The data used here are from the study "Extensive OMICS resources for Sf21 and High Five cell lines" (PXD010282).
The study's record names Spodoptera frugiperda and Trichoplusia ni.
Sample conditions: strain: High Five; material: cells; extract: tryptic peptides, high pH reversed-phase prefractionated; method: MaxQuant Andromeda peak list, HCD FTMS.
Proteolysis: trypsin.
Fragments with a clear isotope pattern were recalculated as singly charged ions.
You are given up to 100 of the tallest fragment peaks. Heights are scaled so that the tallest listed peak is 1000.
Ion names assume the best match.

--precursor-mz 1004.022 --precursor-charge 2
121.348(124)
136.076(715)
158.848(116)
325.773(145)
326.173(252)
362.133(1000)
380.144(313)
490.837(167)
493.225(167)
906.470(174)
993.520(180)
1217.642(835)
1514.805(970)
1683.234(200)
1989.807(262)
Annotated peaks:
ion	m/z
y(8)	906.47
y(11) +PTI	1217.64
y(14) +PSI	1514.81
b(3) +DTY	380.14
b(4) +I	493.23
b(3)-18	362.13
immonium Y	136.08
Sequences that fit:
- DTYIPSIPTIVMTEPTKT - possible
Observed mass: 2006.029 Da